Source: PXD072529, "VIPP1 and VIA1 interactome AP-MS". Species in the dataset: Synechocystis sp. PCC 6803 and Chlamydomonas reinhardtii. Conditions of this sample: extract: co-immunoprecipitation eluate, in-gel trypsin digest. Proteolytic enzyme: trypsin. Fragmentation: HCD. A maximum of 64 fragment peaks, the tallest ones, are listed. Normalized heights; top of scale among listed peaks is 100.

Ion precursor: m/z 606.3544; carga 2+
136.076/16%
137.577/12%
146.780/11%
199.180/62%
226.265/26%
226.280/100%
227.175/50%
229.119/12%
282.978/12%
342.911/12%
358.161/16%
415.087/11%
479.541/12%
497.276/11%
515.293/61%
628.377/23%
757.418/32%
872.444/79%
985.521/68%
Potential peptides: {"LLIDELPSVGR": "99%"}
Modified residues: none
Calculated monoisotopic mass: 1210.6921 Da
Mass error: +1.7 ppm
Share of listed intensity explained: 64%
Backbone bonds with an ion: 5 of 10
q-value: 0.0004
Protein: Glucosidase II subunit alpha (CHLRE_03g190500v5, A0A2K3DYA8)
Protein's organism: Chlamydomonas reinhardtii
Residues the ladder does not order: P7-R11
Fragment assignments:
mz,ion
515.293,y5
628.377,y6
757.418,y7
872.444,y8
985.521,y9
227.175,b2
199.180,a2
229.119,int(ID)
358.161,int(IDE)